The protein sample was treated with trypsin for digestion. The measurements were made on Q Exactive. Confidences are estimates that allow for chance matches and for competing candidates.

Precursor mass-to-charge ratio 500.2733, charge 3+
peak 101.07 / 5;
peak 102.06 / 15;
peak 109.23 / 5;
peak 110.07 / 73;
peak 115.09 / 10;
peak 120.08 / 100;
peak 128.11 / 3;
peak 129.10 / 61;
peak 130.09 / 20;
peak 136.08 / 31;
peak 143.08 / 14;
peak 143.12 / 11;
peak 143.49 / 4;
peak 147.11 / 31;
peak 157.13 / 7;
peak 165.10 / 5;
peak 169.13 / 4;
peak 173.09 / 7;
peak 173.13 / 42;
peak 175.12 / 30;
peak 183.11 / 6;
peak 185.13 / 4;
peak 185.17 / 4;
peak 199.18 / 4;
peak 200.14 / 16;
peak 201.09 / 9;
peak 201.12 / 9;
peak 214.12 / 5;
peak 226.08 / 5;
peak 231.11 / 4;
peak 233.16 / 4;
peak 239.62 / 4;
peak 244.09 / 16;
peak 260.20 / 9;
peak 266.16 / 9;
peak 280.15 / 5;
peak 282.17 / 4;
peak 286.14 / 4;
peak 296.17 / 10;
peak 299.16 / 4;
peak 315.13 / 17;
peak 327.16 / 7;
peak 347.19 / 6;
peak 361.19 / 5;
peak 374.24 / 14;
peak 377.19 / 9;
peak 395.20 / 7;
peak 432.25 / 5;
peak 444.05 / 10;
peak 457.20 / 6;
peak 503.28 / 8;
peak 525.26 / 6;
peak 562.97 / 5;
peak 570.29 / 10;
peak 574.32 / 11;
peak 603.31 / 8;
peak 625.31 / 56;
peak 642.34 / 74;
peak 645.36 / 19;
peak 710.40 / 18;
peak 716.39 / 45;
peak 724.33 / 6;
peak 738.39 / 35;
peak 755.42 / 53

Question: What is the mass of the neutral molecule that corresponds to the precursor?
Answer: 1497.798 Da, the result of (m/z minus 1.00728) times 3.

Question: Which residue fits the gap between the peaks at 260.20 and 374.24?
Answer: The observed gap, 114.04, agrees with the residue mass of asparagine (N), 114.04.

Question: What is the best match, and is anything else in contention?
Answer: HKEQFIAAAENIK
Chance of being right: 99%

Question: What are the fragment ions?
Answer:
- 147.11: y1
- 260.20: y2
- 374.24: y3
- 503.28: y4
- 574.32: y5
- 645.36: y6
- 716.39: y7
- 266.16: b2
- 395.20: b3
- 129.10: y1-H2O
- 130.09: y1-NH3
- 377.19: b3-H2O
- 327.16: b5-NH3++
- 214.12: internal-AAA
- 315.13: internal-AEN
- 101.07: immonium Q
- 102.06: immonium E
- 110.07: immonium H
- 120.08: immonium F

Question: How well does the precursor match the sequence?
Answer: A theoretical m/z of 500.2719 puts the error at +2.7 ppm.

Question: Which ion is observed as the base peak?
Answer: m/z 120.08 corresponds to immonium F, i.e. the immonium ion of phenylalanine.

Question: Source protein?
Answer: Flagellar assembly protein FliH (fliH, A0A0B7GVY6, Treponema phagedenis), residues 241 to 253.